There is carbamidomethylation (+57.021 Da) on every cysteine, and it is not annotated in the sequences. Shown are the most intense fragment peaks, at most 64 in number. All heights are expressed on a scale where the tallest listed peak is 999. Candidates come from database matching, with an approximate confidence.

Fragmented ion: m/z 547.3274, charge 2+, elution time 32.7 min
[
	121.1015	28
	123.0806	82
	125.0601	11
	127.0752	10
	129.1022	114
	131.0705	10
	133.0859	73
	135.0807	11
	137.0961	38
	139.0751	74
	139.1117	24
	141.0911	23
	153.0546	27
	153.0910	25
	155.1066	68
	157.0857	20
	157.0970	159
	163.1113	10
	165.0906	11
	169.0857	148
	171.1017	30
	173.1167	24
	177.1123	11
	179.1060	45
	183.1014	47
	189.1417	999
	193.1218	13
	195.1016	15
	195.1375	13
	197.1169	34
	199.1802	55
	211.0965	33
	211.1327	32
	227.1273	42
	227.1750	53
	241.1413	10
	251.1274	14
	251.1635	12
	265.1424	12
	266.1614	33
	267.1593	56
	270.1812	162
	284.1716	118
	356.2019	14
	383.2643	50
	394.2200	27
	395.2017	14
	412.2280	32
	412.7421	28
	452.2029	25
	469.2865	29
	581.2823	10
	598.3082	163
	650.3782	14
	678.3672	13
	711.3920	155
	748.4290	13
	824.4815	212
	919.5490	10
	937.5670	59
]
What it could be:
  (+43.01)-LLLIWQHK (confident)
Mods: carbamylation on the N-terminus
Chemical formula: C53H84N14O11
Theoretical neutral mass: 1092.6444 Da
Intensity explained: 38%
Source protein: E3 ubiquitin-protein ligase UBR4 (UBR4, Q5T4S7)
Neutral mass: 1092.640 Da
Order taken from the database: H7-K8
Fragment assignments:
[
	121.1015	28 = ?
	123.0806	82 = ?
	125.0601	11 = ?
	127.0752	10 = ?
	129.1022	114 = a1
	131.0705	10 = ?
	133.0859	73 = ?
	135.0807	11 = ?
	137.0961	38 = ?
	139.0751	74 = ?
	139.1117	24 = ?
	141.0911	23 = ?
	153.0546	27 = ?
	153.0910	25 = ?
	155.1066	68 = ?
	157.0857	20 = ?
	157.0970	159 = b1
	163.1113	10 = ?
	165.0906	11 = ?
	169.0857	148 = ?
	171.1017	30 = ?
	173.1167	24 = ?
	177.1123	11 = ?
	179.1060	45 = ?
	183.1014	47 = ?
	189.1417	999 = ?
	193.1218	13 = ?
	195.1016	15 = ?
	195.1375	13 = ?
	197.1169	34 = ?
	199.1802	55 = ?
	211.0965	33 = ?
	211.1327	32 = ?
	227.1273	42 = ?
	227.1750	53 = ?
	241.1413	10 = ?
	251.1274	14 = ?
	251.1635	12 = ?
	265.1424	12 = ?
	266.1614	33 = y2-H2O
	267.1593	56 = ?
	270.1812	162 = b2
	284.1716	118 = y2
	356.2019	14 = y5(2+)
	383.2643	50 = b3
	394.2200	27 = y3-H2O
	395.2017	14 = y3-NH3
	412.2280	32 = y3
	412.7421	28 = y6(2+)
	452.2029	25 = int WQH
	469.2865	29 = y7(2+)
	581.2823	10 = y4-NH3
	598.3082	163 = y4
	650.3782	14 = ?
	678.3672	13 = ?
	711.3920	155 = y5
	748.4290	13 = ?
	824.4815	212 = y6
	919.5490	10 = ?
	937.5670	59 = y7
]

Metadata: Sample: Homo sapiens. Conditions of this sample: run type: fraction series; strain: HEK293; material: cells; fraction: 18. Enzyme used for proteolysis: trypsin. Fragmentation by HCD.